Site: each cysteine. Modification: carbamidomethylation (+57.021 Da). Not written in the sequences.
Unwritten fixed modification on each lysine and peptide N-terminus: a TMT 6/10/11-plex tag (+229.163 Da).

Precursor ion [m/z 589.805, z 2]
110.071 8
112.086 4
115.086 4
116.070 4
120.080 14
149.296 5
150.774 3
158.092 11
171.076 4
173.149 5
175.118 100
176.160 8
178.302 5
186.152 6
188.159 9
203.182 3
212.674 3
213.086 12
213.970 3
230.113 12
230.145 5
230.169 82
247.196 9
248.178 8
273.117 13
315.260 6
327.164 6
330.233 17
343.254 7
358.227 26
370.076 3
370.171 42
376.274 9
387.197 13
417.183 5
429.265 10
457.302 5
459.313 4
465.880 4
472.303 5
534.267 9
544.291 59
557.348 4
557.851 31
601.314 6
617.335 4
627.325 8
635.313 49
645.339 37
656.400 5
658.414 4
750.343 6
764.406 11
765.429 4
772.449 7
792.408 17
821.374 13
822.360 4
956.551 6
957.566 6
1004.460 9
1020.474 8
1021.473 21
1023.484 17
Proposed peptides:
1. QADTFPDR (prob. 99%)
Chemical formula: C48[13C]4H80N13[15N]O17; Theoretical neutral mass: 1177.5930 Da; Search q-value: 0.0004; Protein: Methylcrotonoyl-CoA carboxylase beta chain, mitochondrial (Mccc2, Q3ULD5); Position in protein: 181-188; Organism: Mus musculus; Precursor neutral mass: 1177.595 Da; Residues the ladder does not order: P6-D7
Fragment assignments: 112.086 -> imm(R-NH3), 120.080 -> imm(F), 158.092 -> y1-NH3, 175.118 -> y1, 213.086 -> int PD, 230.169 -> whole tag, 273.117 -> y2-NH3, 330.233 -> a1, 358.227 -> b1, 370.171 -> y3-NH3, 387.197 -> y3, 429.265 -> b2, 534.267 -> y4, 544.291 -> b3, 627.325 -> b4-H2O, 635.313 -> y5, 645.339 -> b4, 750.343 -> y6, 792.408 -> b5, 821.374 -> y7

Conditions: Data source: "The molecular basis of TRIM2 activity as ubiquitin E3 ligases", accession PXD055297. Organisms in this study: Homo sapiens and Mus musculus. Lysis, reduction/alkylation, SP3 trypsin digestion, TMT isobaric labelling, pooling, offline high pH reversed-phase fractionation; nanoLC C18 with DDA on Orbitrap Fusion Lumos, positive mode. Sample conditions: method: TMT isobaric labelling, high pH reversed-phase fractionation, nanoLC-MS/MS DDA; fraction: fraction 3. The protease here was trypsin. Peptides were fragmented with HCD.